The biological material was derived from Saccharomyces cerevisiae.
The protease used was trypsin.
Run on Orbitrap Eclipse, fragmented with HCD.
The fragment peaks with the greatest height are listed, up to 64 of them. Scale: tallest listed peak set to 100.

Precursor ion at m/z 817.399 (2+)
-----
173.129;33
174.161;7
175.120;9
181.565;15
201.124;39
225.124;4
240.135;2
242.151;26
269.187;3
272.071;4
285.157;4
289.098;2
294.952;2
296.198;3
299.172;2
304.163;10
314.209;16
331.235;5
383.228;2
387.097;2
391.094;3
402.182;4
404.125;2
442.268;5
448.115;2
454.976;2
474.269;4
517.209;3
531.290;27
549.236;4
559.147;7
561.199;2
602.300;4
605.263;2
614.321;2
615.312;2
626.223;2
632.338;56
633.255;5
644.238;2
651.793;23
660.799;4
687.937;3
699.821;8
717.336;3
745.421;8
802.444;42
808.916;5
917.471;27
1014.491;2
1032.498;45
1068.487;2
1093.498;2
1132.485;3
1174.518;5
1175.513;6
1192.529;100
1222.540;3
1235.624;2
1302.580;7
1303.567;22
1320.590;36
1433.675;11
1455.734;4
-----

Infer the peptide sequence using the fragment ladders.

Precursor neutral mass is 1632.783 Da (m/z 817.399, charge state 2+).

y series, read from the C-terminus, beginning at water plus a proton (19.018):
y1 175.120: +156.102 = R
y2 304.163: +129.043 = E
y? 474.269: +170.106 = perhaps A + V, or G + L/I (order unknown)
y? 531.290: +57.021 = G
y? 632.338: +101.048 = T
y? 745.421: +113.083 = L/I
y? 802.444: +57.023 = G
y? 917.471: +115.027 = D
y? 1032.498: +115.027 = D
y? 1192.529: +160.031 = C(+57.02)
y? 1320.590: +128.061 = Q
y? 1433.675: +113.085 = L/I
Delta mass, final y ion to intact peptide (MH+): 200.12 = perhaps L/I + S, or T + V (order unknown)

Series: b; read from: N-terminus; start: a proton (1.007):
b2 201.124: +200.117 = perhaps L/I + S, or T + V (order unknown)
b3 314.209: +113.085 = L/I
b4 442.268: +128.059 = Q
b5 602.300: +160.032 = C(+57.02)

That gives {200.117}LQC[+57.0215]DDGLTG{170.106}ER; these steps do not settle the rest. Mass does not tell L from I, so L stands for either.

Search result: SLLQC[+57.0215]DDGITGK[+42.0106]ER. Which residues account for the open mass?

SL accounts for the 200.117 gap (calc. 200.116).
K[+42.0106] accounts for the 170.106 gap (calc. 170.106).
The peptide's calculated mass is 1632.778 Da.

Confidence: 0.99
Fragment annotation: 173.129: a2, 175.120: y1, 201.124: b2, 242.151: int. LQ, 289.098: int. QC[+57.0215], 296.198: b3-H2O, 304.163: y2, 314.209: b3, 391.094: int. C[+57.0215]DD, 402.182: int. LQC[+57.0215], 404.125: int. QC[+57.0215]D, 442.268: b4, 448.115: int. C[+57.0215]DDG, 474.269: y3, 517.209: int. LQC[+57.0215]D, 531.290: y4, 602.300: b5, 615.312: y5-NH3, 632.338: y5, 651.793: y11-H2O 2+, 660.799: y11 2+, 745.421: y6, 802.444: y7, 917.471: y8, 1014.491: y9-H2O, 1032.498: y9, 1174.518: y10-H2O, 1175.513: y10-NH3, 1192.529: y10, 1302.580: y11-H2O, 1303.567: y11-NH3, 1320.590: y11, 1433.675: y12